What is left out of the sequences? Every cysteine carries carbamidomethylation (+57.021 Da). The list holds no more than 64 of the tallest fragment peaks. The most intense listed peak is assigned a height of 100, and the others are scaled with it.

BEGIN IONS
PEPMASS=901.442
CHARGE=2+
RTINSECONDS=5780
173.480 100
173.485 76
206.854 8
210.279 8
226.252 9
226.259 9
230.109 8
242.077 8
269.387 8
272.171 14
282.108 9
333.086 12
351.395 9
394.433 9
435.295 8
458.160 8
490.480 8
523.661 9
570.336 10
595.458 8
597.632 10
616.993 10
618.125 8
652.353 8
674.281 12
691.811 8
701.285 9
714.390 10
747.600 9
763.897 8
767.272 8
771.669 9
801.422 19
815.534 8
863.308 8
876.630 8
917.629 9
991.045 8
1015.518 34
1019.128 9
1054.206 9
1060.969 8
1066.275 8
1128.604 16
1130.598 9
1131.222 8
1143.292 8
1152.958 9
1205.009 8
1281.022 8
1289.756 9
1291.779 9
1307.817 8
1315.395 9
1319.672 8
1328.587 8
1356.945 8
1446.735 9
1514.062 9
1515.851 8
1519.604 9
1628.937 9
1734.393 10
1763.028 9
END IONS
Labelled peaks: y2 (272.171), y5 (570.336), y7 (714.390), y8 (801.422), y10 (1015.518), y11 (1128.604), b6 (674.281)
Call: DLGCDLIDVSSGGQLPR
Match confidence: 0.90
Not ruled out: none
Modified residues: only the fixed ones
Theoretical neutral mass: 1800.8676 Da
Share of listed intensity explained: 15%
Protein's organism: Chlamydomonas reinhardtii
Order not fixed by the main ion series: D1-L6, D8-V9, S11-G12, G13-L15, P16-R17

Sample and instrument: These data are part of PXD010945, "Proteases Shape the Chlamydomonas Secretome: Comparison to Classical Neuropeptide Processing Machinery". Sampled organism(s): Chlamydomonas reinhardtii. Digestion enzyme: trypsin. Instrument = Orbitrap Fusion; fragmentation = HCD.